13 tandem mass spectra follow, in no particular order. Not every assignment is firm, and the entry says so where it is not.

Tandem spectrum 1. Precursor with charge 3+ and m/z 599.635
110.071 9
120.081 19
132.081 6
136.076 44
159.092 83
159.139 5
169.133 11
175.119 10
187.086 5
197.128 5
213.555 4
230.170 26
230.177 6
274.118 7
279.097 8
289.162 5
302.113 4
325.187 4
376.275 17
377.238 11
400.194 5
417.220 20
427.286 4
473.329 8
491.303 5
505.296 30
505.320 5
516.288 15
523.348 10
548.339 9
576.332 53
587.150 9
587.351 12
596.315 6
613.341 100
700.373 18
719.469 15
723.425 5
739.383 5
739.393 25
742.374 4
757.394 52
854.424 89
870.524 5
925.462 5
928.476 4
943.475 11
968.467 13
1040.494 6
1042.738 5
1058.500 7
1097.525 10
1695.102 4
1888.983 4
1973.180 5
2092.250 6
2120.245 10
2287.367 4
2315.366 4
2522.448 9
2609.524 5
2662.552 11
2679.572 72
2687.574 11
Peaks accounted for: 175.119 is y1, 289.162 is y2, 417.220 is y3, 516.288 is y4, 613.341 is y5, 700.373 is y6, 757.394 is y7, 943.475 is y8, 1058.500 is y9, 377.238 is b1, 505.296 is b2, 576.332 is b3, 739.393 is b4, 854.424 is b5, 1040.494 is b6, 1097.525 is b7, 400.194 is y3-NH3, 596.315 is y5-NH3, 739.383 is y7-H2O, 925.462 is y8-H2O, 548.339 is a3, 169.133 is int PV-CO, 197.128 is int PV, 274.118 is int DW-CO, 279.097 is int YD, 302.113 is int DW, 325.187 is int PVQ, 120.081 is imm F, 136.076 is imm Y, 159.092 is imm W, 230.170 is whole tag
Suggested sequence: [TMT6plex]-FQAYDWGSPVQNR (99%)

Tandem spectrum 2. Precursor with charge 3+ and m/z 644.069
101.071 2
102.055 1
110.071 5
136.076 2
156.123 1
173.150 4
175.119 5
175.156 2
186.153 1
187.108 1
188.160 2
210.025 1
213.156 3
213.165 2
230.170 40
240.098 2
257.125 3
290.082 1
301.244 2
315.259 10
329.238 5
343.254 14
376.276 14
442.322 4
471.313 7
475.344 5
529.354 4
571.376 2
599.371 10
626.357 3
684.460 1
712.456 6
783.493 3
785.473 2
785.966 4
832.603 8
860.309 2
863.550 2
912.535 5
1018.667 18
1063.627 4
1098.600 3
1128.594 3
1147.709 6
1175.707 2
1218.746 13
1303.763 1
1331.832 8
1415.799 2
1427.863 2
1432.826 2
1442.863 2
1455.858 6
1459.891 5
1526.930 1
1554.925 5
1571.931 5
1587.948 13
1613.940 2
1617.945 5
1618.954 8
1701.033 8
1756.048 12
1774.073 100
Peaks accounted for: 376.276 is y1, 475.344 is y2, 832.603 is y3, 1018.667 is y5, 1147.709 is y6, 1218.746 is y7, 1331.832 is y8, 1459.891 is y9, 1587.948 is y10, 343.254 is b1, 471.313 is b2, 599.371 is b3, 712.456 is b4, 783.493 is b5, 912.535 is b6, 1098.600 is b8, 1455.858 is b9, 1554.925 is b10, 1442.863 is y9-NH3, 785.473 is y10-H2O++, 785.966 is y10-NH3++, 315.259 is a1, 571.376 is a3, 684.460 is a4, 1427.863 is a9, 1526.930 is a10, 101.071 is imm Q, 102.055 is imm E, 230.170 is whole tag
Suggested sequence: [TMT6plex]-IQQIAEGEK[TMT6plex]VK[TMT6plex] (99%)

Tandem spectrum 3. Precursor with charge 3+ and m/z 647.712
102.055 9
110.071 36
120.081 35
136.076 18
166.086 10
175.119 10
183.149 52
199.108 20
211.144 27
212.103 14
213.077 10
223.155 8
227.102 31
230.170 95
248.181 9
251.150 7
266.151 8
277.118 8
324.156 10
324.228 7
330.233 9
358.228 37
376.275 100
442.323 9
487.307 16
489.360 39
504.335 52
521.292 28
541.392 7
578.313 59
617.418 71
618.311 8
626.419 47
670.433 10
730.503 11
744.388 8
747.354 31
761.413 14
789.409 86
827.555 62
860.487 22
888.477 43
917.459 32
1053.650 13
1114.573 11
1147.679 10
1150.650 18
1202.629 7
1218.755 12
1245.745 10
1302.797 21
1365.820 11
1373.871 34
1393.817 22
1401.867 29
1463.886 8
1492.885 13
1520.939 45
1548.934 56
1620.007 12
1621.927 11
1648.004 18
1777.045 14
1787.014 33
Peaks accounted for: 376.275 is y1, 504.335 is y2, 617.418 is y3, 730.503 is y4, 827.555 is y5, 1053.650 is y7, 358.228 is b1, 521.292 is b2, 578.313 is b3, 789.409 is b5, 888.477 is b6, 1114.573 is b8, 487.307 is y2-NH3, 330.233 is a1, 761.413 is a5, 860.487 is a6, 324.156 is int PEP, 324.228 is int PIL, 102.055 is imm E, 136.076 is imm Y, 230.170 is whole tag
Suggested sequence: [TMT6plex]-QYGPNVPEPILQK[TMT6plex] (99%)

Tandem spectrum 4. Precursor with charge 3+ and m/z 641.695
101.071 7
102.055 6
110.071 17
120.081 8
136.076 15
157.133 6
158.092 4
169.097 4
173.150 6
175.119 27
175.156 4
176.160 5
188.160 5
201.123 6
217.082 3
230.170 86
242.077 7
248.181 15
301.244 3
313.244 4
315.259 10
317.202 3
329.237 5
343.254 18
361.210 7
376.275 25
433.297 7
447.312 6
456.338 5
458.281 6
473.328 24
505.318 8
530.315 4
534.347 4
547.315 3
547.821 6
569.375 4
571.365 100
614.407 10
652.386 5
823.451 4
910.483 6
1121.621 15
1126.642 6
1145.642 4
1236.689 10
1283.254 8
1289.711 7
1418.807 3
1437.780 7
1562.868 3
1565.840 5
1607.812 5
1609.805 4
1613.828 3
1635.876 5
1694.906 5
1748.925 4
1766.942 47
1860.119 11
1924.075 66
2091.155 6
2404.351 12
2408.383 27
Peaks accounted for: 175.119 is y1, 1562.868 is y12, 361.210 is b1, 1121.621 is b6, 1289.711 is b8, 1635.876 is b11, 158.092 is y1-NH3, 101.071 is imm Q, 120.081 is imm F, 230.170 is whole tag
Suggested sequence: [TMT6plex]-MASMNK[TMT6plex]PAFQAIR (90%)

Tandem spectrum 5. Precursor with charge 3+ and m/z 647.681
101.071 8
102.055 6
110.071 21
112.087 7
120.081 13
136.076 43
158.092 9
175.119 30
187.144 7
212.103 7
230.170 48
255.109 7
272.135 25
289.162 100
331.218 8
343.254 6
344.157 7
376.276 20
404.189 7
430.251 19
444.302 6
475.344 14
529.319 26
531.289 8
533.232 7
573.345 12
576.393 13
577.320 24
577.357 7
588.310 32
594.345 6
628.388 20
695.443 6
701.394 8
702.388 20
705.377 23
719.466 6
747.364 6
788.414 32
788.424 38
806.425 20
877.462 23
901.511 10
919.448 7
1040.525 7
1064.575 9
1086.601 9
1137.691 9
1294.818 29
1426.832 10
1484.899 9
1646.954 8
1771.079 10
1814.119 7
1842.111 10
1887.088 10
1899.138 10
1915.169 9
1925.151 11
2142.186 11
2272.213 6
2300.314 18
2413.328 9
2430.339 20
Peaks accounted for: 175.119 is y1, 531.289 is y5, 588.310 is y6, 701.394 is y7, 788.424 is y8, 901.511 is y9, 1064.575 is y10, 430.251 is b2, 577.320 is b3, 705.377 is b4, 806.425 is b5, 877.462 is b6, 1040.525 is b7, 158.092 is y1-NH3, 344.157 is y3-NH3, 788.414 is b5-H2O, 331.218 is a1, 101.071 is imm Q, 102.055 is imm E, 112.087 is imm R-NH3, 120.081 is imm F, 136.076 is imm Y, 230.170 is whole tag
Suggested sequence: [TMT6plex]-EAFQTAYLSLGGLGER (99%)

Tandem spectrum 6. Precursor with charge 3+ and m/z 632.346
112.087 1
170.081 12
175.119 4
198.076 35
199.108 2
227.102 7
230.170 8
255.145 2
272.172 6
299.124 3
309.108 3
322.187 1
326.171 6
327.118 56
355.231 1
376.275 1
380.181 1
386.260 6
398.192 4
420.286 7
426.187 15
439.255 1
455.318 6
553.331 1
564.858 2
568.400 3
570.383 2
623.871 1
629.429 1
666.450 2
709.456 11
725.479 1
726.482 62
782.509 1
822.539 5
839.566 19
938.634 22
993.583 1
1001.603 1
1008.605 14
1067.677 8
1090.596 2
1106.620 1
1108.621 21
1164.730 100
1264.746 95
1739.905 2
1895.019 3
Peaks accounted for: 175.119 is y1, 322.187 is y2, 1001.603 is b5, 1895.019 is precursor, 112.087 is imm R-NH3, 230.170 is whole tag
Suggested sequence: [TMT6plex]-DK[TMT6plex]VAELENSEFR (90%)

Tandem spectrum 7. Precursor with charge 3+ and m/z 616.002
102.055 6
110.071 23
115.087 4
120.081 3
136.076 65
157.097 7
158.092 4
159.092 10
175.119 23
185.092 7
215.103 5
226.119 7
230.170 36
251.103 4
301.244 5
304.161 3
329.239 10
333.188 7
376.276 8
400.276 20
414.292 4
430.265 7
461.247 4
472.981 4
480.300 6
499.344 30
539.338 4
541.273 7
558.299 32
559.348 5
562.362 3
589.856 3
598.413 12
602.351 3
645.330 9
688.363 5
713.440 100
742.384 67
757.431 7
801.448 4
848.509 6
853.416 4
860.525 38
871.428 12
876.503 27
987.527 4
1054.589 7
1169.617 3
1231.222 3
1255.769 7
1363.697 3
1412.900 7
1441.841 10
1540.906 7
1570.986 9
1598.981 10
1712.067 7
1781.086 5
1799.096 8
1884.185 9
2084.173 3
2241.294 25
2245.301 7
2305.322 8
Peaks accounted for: 175.119 is y1, 333.188 is y3, 461.247 is y4, 558.299 is y5, 645.330 is y6, 742.384 is y7, 871.428 is y8, 329.239 is b1, 400.276 is b2, 499.344 is b3, 598.413 is b4, 713.440 is b5, 876.503 is b6, 158.092 is y1-NH3, 541.273 is y5-NH3, 853.416 is y8-H2O, 301.244 is a1, 848.509 is a6, 157.097 is int PS-CO, 185.092 is int PS, 215.103 is int VD, 226.119 is int PQ, 102.055 is imm E, 136.076 is imm Y, 230.170 is whole tag
Suggested sequence: [TMT6plex]-VAVVDYVEPSPQGTR (99%)

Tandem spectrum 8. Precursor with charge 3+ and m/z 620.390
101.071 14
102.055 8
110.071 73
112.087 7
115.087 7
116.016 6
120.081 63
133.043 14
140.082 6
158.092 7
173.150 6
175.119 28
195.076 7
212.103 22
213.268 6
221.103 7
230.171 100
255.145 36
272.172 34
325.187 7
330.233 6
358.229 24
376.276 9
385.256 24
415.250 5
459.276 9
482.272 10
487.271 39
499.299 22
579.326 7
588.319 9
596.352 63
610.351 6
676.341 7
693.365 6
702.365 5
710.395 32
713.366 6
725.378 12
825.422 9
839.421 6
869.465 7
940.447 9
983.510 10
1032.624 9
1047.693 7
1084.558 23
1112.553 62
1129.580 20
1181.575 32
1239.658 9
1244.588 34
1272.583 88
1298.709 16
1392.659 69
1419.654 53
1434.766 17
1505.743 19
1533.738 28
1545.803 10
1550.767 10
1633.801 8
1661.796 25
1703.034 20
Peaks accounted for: 376.276 is y1, 1047.693 is y5, 230.171 is whole tag
Suggested sequence: [TMT6plex]-VLSPADK[TMT6plex]TNVK[TMT6plex] (60%); else anything else (40%)

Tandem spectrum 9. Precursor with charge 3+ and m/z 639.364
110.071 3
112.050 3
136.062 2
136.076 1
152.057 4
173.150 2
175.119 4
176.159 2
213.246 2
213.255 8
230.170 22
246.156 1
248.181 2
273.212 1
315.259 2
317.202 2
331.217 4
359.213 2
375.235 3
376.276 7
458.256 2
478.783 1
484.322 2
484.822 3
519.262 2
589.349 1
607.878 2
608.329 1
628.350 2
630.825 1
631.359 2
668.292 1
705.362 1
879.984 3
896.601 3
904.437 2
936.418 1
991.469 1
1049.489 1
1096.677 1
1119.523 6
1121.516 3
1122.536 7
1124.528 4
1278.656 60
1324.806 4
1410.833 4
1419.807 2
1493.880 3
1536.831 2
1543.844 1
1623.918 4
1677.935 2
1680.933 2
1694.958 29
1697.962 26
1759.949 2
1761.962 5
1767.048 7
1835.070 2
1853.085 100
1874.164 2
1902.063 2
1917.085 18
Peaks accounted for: 376.276 is y1, 896.601 is y3, 484.322 is y4++, 1096.677 is y5, 1410.833 is y8, 359.213 is b1, 1493.880 is y9-CH4SO, 628.350 is b4-CH4SO, 331.217 is a1, 136.076 is imm Y, 230.170 is whole tag, 484.822 is y4++ isotope
Suggested sequence: [TMT6plex]-EM[Oxidation]SVQEAYK[TMT6plex]K[TMT6plex] (90%)

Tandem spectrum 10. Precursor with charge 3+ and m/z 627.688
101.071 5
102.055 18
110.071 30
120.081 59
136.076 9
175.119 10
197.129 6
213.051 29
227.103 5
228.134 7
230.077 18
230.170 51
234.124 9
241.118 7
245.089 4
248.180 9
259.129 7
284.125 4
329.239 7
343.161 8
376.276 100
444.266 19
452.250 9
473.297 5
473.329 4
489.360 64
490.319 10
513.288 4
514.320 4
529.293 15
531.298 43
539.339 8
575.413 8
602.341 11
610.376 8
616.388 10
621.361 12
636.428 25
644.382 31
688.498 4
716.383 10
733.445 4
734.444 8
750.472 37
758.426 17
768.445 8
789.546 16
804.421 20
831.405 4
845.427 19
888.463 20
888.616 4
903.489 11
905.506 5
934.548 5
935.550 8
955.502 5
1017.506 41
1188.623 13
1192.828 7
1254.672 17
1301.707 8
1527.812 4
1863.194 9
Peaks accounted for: 376.276 is y1, 490.319 is y2, 621.361 is y3, 734.444 is y4, 529.293 is b3, 804.421 is b5, 903.489 is b6, 473.297 is y2-NH3, 101.071 is imm Q, 120.081 is imm F, 230.170 is whole tag
Suggested sequence: [TMT6plex]-GQNFQVLMIMNK[TMT6plex] (99%)

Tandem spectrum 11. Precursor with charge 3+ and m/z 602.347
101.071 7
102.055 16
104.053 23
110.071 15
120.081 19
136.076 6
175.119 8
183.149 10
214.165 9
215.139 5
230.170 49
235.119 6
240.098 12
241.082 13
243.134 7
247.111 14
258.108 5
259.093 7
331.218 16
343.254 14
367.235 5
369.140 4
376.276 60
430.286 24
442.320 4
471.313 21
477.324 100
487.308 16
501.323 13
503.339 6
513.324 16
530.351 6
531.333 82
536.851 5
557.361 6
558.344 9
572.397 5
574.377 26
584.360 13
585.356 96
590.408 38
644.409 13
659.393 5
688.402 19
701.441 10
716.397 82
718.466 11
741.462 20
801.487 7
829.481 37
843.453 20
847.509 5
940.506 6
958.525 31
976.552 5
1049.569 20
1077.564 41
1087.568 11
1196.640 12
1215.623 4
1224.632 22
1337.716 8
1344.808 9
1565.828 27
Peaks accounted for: 376.276 is y1, 477.324 is y2, 590.408 is y3, 718.466 is y4, 847.509 is y5, 976.552 is y6, 343.254 is b1, 471.313 is b2, 585.356 is b3, 716.397 is b4, 829.481 is b5, 958.525 is b6, 1087.568 is b7, 1215.623 is b8, 572.397 is y3-H2O, 701.441 is y4-NH3, 940.506 is b6-H2O, 557.361 is a3, 688.402 is a4, 801.487 is a5, 215.139 is int LT, 240.098 is int EQ-H2O, 241.082 is int EE-H2O, 243.134 is int LE, 258.108 is int EQ, 259.093 is int EE, 101.071 is imm Q, 102.055 is imm E, 104.053 is imm M, 230.170 is whole tag
Suggested sequence: [TMT6plex]-LQNMLEEQLTK[TMT6plex] (99%)

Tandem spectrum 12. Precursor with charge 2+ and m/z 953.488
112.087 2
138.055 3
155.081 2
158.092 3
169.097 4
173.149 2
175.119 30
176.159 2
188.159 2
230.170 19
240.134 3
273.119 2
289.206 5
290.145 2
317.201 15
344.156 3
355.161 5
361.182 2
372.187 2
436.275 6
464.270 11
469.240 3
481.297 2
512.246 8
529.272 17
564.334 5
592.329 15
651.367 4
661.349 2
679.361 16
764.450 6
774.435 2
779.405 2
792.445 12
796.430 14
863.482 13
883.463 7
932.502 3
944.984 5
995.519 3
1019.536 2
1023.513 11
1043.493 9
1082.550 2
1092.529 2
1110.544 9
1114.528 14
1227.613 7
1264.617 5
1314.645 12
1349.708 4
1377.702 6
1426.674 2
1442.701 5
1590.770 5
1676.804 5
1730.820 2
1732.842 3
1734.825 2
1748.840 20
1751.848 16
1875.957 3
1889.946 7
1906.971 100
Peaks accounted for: 175.119 is y1, 290.145 is y2, 361.182 is y3, 529.272 is y5, 796.430 is y8, 883.463 is y9, 1043.493 is y10, 1114.528 is y11, 1227.613 is y12, 1314.645 is y13, 1442.701 is y14, 317.201 is b1, 464.270 is b2, 592.329 is b3, 679.361 is b4, 792.445 is b5, 863.482 is b6, 1023.513 is b7, 1110.544 is b8, 1264.617 is b10, 1377.702 is b11, 158.092 is y1-NH3, 273.119 is y2-NH3, 344.156 is y3-NH3, 512.246 is y5-NH3, 779.405 is y8-NH3, 661.349 is b4-H2O, 774.435 is b5-H2O, 1092.529 is b8-H2O, 289.206 is a1, 436.275 is a2, 564.334 is a3, 651.367 is a4, 764.450 is a5, 995.519 is a7, 1082.550 is a8, 1349.708 is a11, 155.081 is int PG, 169.097 is int PA, 240.134 is int PAA, 355.161 is int PAAD, 112.087 is imm R-NH3, 230.170 is whole tag
Suggested sequence: [TMT6plex]-SFQSLAC[Carbamidomethyl]SPGLPAADR (99%)

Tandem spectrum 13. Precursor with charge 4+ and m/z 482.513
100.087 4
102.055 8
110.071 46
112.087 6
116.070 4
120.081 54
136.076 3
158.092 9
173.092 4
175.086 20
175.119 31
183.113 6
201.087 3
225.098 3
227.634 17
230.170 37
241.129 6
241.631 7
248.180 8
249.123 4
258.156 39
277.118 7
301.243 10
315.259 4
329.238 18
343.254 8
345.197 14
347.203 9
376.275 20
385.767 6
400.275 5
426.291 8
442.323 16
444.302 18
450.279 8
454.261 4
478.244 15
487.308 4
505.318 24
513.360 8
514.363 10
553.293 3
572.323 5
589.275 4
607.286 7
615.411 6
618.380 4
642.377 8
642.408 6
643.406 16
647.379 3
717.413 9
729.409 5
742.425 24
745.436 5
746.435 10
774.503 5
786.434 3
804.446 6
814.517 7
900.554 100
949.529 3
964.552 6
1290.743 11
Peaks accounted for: 175.119 is y1, 774.503 is y4, 345.197 is b1, 241.631 is b2++, 553.293 is b3, 158.092 is y1-NH3, 514.363 is y2-H2O, 454.261 is a2, 102.055 is imm E, 110.071 is imm H, 112.087 is imm R-NH3, 230.170 is whole tag
Suggested sequence: [TMT6plex]-DHANEELDELK[TMT6plex]R (90%)

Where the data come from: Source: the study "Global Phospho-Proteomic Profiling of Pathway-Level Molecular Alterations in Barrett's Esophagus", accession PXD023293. The sample was taken from Homo sapiens. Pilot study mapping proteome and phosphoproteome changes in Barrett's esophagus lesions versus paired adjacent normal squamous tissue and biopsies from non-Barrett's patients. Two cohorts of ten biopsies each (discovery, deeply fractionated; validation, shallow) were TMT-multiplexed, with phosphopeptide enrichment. Digestion enzyme: trypsin. Spectrometer: Q Exactive HF-X. The peak lists were processed by MaxQuant, which moves fragments of known charge to their 1+ m/z.